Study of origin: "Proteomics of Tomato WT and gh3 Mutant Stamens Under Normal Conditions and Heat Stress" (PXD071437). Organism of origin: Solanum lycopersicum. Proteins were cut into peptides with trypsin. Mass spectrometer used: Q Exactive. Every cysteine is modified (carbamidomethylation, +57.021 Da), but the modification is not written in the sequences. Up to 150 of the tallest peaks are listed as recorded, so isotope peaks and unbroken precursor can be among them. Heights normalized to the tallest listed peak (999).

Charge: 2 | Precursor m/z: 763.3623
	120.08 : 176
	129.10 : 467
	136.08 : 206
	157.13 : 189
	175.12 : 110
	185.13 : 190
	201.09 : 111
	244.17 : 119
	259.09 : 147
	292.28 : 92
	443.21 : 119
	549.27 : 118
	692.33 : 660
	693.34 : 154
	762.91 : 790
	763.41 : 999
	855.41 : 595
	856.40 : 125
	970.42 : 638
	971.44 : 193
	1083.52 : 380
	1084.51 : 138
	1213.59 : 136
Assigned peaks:
692.33 y(5)
970.42 y(7)
855.41 y(6)
1083.52 y(8)
136.08 imm. Y
185.13 b(2)
157.13 a(2)
693.34 y(5) M+1
259.09 int EE
1084.51 y(8) M+1
443.21 b(4)
201.09 int AE
175.12 y(1)
ID: LAEEIDYPEYQR (high)
Modified residues: none | Theoretical neutral mass: 1524.7096 Da | Precursor error: +0.3 ppm | Species: Solanum lycopersicum | Precursor neutral mass: 1524.710 Da